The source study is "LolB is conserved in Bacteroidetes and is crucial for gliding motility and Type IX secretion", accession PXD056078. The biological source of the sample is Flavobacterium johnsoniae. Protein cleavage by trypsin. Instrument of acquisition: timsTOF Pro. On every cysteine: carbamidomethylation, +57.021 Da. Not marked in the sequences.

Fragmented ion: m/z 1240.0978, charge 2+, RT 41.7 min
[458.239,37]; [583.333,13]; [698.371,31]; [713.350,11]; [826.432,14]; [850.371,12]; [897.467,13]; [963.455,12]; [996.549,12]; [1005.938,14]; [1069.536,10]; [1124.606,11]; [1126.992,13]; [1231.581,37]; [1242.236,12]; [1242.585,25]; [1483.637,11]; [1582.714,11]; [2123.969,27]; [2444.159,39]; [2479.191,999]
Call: LLEINDGAAVQNYDLDYNPDAR
Confidence: 99%
Modifications: none
Molecular formula: C107H163N29O39
Calculated mass: 2478.1663 Da
Intensity explained: 92%
Bonds covered: 11 of 21
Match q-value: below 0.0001
Protein's organism: Flavobacterium johnsoniae
Ion assignments: y4+ (458.239); b6+ (698.371); b8+ (826.432); y7+ (850.371); b9+ (897.467); y8+ (963.455); b10+ (996.549); y18++ (1005.938); b11+ (1124.606); y20++ (1126.992); p-NH3++ (1231.581); y12+ (1483.637); y13+ (1582.714); y19+ (2123.969); p+ (2479.191)